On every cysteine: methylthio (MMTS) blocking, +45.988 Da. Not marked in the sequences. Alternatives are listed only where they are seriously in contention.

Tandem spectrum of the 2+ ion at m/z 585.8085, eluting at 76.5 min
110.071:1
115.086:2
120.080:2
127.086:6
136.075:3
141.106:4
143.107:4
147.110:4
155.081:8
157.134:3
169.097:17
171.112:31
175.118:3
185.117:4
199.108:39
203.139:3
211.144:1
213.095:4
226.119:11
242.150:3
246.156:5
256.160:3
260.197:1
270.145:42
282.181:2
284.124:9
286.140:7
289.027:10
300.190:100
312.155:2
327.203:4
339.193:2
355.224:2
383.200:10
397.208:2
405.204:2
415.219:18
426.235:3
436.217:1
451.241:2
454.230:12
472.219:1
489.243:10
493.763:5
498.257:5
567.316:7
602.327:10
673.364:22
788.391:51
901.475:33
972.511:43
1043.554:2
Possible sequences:
1) (+26)-TAALDAINEAR: 80%
Observed mass: 1169.602 Da
Annotation:
m/z 175.118: y1
m/z 246.156: y2
m/z 489.243: y4
m/z 602.327: y5
m/z 673.364: y6
m/z 788.391: y7
m/z 901.475: y8
m/z 451.241: y8++
m/z 972.511: y9
m/z 1043.554: y10
m/z 199.108: b2
m/z 270.145: b3
m/z 498.257: b5
m/z 472.219: y4-NH3
m/z 171.112: a2
m/z 242.150: a3

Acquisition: The sample was obtained from Heligmosomoides polygyrus bakeri. Experimental condition: material: excretory-secretory products; time: L4 stage (6 days post infection). The digestion used trypsin. Data were collected on LTQ Orbitrap Elite.